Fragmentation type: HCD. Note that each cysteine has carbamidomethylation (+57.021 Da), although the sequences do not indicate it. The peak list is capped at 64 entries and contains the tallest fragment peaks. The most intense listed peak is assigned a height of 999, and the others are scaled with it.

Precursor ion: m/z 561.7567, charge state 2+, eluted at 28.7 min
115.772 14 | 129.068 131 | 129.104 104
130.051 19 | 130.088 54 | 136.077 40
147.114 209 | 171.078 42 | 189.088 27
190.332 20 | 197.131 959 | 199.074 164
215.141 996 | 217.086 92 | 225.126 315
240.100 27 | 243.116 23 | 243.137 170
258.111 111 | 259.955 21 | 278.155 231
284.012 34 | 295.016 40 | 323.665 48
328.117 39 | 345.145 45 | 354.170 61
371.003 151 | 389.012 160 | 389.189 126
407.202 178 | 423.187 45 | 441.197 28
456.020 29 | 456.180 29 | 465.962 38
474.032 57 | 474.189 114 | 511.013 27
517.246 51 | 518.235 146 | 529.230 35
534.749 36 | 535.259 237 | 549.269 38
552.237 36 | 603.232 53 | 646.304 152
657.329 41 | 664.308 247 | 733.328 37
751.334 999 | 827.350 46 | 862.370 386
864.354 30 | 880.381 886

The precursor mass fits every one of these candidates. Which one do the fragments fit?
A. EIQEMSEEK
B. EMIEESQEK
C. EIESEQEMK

Best fit: C
Tally of matched b and y ions: 3 for A, 1 for B and 8 for C.

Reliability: 0.99
Fragment matches: 147.114 = y1 +K, 278.155 = y2 +M, 407.202 = y3 +E, 535.259 = y4 +Q, 664.308 = y5 +E, 751.334 = y6 +S, 880.381 = y7 +E, 243.137 = b2 +EI, 129.104 = y1-H2O, 130.088 = y1-NH3, 389.189 = y3-H2O, 517.246 = y4-H2O, 518.235 = y4-NH3, 733.328 = y6-H2O, 862.370 = y7-H2O, 225.126 = b2-H2O, 354.170 = b3-H2O, 441.197 = b4-H2O, 827.350 = b7-H2O, 215.141 = a2, 189.088 = ES-CO internal, 199.074 = ES-H2O internal, 217.086 = ES internal, 240.100 = EQ-H2O internal, 258.111 = EQ internal, 345.145 = SEQ internal, 474.189 = ESEQ internal